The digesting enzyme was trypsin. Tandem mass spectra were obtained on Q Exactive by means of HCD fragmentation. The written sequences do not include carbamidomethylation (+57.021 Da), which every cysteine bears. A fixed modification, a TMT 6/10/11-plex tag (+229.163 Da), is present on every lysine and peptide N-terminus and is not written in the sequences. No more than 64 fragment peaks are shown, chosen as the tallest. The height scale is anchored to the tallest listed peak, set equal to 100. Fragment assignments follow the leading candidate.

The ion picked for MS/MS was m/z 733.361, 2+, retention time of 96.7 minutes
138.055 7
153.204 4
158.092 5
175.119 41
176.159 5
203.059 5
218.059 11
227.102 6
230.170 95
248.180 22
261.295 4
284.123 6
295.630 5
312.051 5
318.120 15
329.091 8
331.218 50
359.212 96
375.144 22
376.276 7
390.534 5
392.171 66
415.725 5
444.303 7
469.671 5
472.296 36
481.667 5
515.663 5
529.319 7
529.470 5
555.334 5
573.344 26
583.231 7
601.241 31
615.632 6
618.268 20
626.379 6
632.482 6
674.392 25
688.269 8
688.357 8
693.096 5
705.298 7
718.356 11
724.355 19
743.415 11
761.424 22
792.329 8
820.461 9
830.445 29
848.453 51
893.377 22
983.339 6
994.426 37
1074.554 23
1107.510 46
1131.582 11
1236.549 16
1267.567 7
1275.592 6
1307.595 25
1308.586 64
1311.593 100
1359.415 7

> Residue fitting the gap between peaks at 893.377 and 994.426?
Peak-to-peak difference 101.049; matches threonine (T), residue mass 101.048.

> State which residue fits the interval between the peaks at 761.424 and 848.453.
Observed difference: 87.029. Matching residue: serine (S). Residue mass: 87.032.

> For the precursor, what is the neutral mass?
Computed: 1464.707 Da. Method: (m/z − 1.00728) × 2.

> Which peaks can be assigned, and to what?
158.092 is y1-NH3; 175.119 is y1; 218.059 is int GC; 227.102 is int PE; 230.170 is tag ion; 284.123 is int PEG; 318.120 is y2-NH3; 331.218 is a1; 359.212 is b1; 375.144 is y3-NH3; 392.171 is y3; 444.303 is a2; 472.296 is b2; 555.334 is b3-H2O; 573.344 is b3; 601.241 is y5-NH3; 618.268 is y5; 674.392 is b4; 688.269 is y6-NH3; 705.298 is y6; 724.355 is p-H2O 2+; 743.415 is b5-H2O; 761.424 is b5; 792.329 is y7; 820.461 is a6; 830.445 is b6-H2O; 848.453 is b6; 893.377 is y8; 994.426 is y9; 1074.554 is b8; 1107.510 is y10; 1131.582 is b9

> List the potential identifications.
1. ELTTSSPEGCR: 99%

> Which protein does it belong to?
Interferon regulatory factor 4 (IRF4, Q15306), residues 265 to 275.

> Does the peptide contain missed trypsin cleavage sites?
Zero.

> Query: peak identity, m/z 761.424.
The peak at m/z 761.424 is b5: the first 5 residues (ELTTS), charge 1+.

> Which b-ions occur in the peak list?
b1, b2, b3, b4, b5, b6, b8 and b9.